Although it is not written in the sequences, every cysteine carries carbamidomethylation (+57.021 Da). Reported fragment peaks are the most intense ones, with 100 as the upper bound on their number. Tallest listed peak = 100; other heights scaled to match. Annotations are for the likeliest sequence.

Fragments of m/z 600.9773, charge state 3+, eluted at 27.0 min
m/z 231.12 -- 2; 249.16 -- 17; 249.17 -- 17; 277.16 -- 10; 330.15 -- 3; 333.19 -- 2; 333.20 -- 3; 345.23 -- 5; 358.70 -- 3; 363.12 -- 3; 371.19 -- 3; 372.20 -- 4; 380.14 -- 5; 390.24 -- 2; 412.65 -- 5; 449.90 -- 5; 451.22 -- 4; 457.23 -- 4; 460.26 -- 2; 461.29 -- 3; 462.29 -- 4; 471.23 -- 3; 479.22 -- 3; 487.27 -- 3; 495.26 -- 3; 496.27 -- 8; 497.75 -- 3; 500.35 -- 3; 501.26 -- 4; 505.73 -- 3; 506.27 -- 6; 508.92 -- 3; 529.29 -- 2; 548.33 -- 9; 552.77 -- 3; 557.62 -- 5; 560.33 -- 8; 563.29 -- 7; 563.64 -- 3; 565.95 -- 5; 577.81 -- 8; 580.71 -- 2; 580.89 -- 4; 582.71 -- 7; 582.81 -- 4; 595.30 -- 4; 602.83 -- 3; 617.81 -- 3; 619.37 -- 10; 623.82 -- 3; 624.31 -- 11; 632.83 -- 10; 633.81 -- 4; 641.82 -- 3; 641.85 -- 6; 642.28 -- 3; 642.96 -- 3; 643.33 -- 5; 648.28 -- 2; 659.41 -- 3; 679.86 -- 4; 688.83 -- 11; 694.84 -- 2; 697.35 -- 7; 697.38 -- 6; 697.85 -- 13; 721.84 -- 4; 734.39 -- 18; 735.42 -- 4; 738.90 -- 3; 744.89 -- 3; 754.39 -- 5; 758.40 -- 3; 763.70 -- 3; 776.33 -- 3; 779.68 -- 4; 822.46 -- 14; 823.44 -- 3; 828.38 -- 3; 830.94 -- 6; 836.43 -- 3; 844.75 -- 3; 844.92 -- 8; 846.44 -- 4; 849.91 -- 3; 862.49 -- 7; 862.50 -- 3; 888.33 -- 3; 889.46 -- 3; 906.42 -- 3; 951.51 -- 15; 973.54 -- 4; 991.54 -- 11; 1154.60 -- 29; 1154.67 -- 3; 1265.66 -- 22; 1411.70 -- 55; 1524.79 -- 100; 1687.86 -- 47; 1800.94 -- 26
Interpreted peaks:
249.16	a2
277.16	b2
333.20	y3
358.70	y7-H2O^2
390.24	b3
461.29	y4
487.27	y9-H2O^2
496.27	y9^2
548.33	y5
563.29	y14^3
595.30	p-NH3^3
619.37	y6
632.83	y11-H2O^2
697.35	y12-H2O^2
697.85	y12-NH3^2
734.39	y7
754.39	y13-NH3^2
862.49	y8
991.54	y9
1154.60	y10
1411.70	y12
1524.79	y13
1687.86	y14
1800.94	p
Best hit: LYIEQYEKDASKTGR (firm, 99%)
Modifications: none
Molecular formula: C79H125N21O27
Calculated monoisotopic mass: 1799.9054 Da
Share of listed intensity explained: 54%
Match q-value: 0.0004
Order not fixed by the main ion series: E4-Q5, T13-R15

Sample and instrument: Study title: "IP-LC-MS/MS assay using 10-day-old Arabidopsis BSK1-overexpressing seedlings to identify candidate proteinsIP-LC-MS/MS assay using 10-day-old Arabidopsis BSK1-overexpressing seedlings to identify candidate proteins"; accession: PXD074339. The analysed material came from Arabidopsis thaliana. Experimental condition: material: seedlings; time: 10 days; extract: anti-GFP immunoprecipitation. Peptides were generated by digestion with trypsin. Acquired on timsTOF Pro with CID.